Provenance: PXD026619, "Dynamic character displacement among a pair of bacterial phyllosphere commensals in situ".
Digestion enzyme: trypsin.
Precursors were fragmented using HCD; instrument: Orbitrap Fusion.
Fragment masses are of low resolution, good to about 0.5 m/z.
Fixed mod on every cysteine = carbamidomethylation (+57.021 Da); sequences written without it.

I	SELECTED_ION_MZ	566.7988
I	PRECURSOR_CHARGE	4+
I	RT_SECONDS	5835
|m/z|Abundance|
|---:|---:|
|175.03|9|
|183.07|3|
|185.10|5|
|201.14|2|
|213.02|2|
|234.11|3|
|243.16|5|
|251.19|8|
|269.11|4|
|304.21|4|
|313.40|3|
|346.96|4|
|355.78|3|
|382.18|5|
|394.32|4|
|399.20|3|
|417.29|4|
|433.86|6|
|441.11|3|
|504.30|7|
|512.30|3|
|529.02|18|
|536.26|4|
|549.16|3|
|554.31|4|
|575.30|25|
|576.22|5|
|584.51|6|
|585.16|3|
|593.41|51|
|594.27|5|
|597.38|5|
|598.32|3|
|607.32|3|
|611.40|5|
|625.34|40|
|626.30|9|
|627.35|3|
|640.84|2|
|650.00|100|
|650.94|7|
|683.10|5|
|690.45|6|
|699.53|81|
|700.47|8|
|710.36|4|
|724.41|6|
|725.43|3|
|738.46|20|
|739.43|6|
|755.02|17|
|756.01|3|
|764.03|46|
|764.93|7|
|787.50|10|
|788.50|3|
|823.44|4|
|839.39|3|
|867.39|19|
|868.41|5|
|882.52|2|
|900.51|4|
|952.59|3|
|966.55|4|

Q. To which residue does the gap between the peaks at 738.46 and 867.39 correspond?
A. Gap of 128.93 observed, consistent with residue mass 129.04 for glutamate (E).

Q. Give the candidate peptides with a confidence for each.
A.
1. LHMGDALEVIERLPDASLER [99%]

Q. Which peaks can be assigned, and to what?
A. y1 175.03, y2 304.21, y3 417.29, y4 504.30, y5 575.30, y7 787.50, y8 900.51, y9^2 529.02, y10^2 593.41, y11^2 650.00, y12^2 699.53, y13^2 764.03, b2 251.19, b3 382.18, b5 554.31, b6 625.34, b7 738.46, b8 867.39, b9 966.55, y8-H2O 882.52, y13-H2O^2 755.02, b5-H2O 536.26, b6-H2O 607.32, y5 iso1 576.22, b6 iso1 626.30, y7 iso1 788.50, b8 iso1 868.41

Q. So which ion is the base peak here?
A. mz=650.00; ion=y11^2; description=the last 11 residues (IERLPDASLER), charge 2+

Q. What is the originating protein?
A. tRNA (guanine-N(7)-)-methyltransferase (trmB, A0A7Y7QUE4, Sphingomonas sanguinis), residues 105 to 124.

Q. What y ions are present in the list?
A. y1, y2, y3, y4, y5, y7, y8, y9, y10, y11, y12 and y13.